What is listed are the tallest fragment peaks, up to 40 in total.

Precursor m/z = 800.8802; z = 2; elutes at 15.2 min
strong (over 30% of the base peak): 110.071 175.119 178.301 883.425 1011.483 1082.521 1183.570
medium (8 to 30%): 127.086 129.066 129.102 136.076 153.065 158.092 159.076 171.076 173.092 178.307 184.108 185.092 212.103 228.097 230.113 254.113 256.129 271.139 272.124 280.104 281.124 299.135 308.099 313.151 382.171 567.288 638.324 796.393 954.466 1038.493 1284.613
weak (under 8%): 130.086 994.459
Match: AGTSTTAGASGTAGTSFR (99%)
Modified residues: none
Molecular formula: C64H105N21O27
Calculated monoisotopic mass: 1599.7489 Da
Mass error: -1.9 ppm
Share of listed intensity explained: 61%
Protein match: Cuticle protein (O3P69_008591, A0AAW0SM22)
Precursor neutral mass: 1599.746 Da
Order taken from the database: A1-G2, G11-T12, G14-F17
Assigned peaks: b2 at 129.066, y1-NH3 at 158.092, int GT at 159.076, int TA at 173.092, y1 at 175.119, b3-H2O at 212.103, b3 at 230.113, b4-H2O at 299.135, y5 at 567.288, y6 at 638.324, y8 at 796.393, y9 at 883.425, y10 at 954.466, y11-NH3 at 994.459, y11 at 1011.483, y12 at 1082.521, y13 at 1183.570, y14 at 1284.613

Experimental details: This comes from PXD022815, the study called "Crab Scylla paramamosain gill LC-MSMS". Sample organism: Scylla paramamosain. The protease here was trypsin. Tandem mass spectra were obtained on Orbitrap Fusion Lumos by means of HCD fragmentation.